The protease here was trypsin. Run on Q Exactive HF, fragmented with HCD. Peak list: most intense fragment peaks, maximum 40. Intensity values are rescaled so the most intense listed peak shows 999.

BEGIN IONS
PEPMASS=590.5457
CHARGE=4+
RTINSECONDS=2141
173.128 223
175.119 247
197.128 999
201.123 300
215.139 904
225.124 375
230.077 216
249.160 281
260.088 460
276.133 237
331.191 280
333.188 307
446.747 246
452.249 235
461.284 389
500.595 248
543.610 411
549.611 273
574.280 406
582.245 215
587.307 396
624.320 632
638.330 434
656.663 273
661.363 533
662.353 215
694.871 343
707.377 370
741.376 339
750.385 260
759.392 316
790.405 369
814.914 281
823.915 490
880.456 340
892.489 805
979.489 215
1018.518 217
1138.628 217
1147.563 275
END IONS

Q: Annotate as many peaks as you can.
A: 175.119 y1, 215.139 a2, 225.124 b2-H2O, 230.077 internal DN, 333.188 y3, 452.249 y8^2, 461.284 y4, 549.611 y14^3, 574.280 y10^2, 587.307 y15^3, 638.330 y11^2, 661.363 y6, 694.871 y12^2, 750.385 y13-H2O^2, 759.392 y13^2, 790.405 y7, 814.914 y14-H2O^2, 823.915 y14^2, 880.456 y15^2, 1018.518 y9, 1147.563 y10

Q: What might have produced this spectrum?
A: ELDNQLEELKEDLEAEKSAR - 99%